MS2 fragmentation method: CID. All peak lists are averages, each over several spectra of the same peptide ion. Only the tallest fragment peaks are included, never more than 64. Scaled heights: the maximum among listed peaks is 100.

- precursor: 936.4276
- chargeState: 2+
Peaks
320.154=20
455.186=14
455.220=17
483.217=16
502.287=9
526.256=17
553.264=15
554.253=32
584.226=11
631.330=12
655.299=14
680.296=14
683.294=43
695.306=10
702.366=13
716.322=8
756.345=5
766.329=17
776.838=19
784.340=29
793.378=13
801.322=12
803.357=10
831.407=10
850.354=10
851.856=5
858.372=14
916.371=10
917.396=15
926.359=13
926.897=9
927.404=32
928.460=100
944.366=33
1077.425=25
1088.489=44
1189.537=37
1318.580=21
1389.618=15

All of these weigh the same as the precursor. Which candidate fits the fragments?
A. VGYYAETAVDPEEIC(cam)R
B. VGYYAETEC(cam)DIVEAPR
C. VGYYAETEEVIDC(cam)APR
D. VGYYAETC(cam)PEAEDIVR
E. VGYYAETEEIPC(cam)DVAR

The answer is D.

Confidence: confident, 99%
Matched peaks:
- 320.154: b3
- 455.186: GYYA internal
- 455.220: a4
- 483.217: b4
- 502.287: y4
- 526.256: a5
- 554.253: b5
- 631.330: y5
- 655.299: a6
- 683.294: b6
- 695.306: y12(2+)
- 702.366: y6
- 756.345: a7
- 766.329: b7-18
- 776.838: y13(2+)
- 784.340: b7
- 831.407: y7
- 858.372: y14(2+)
- 916.371: a8
- 926.359: b8-18
- 927.404: parent-18(2+)
- 928.460: y8
- 944.366: b8
- 1088.489: y9
- 1189.537: y10
- 1318.580: y11
- 1389.618: y12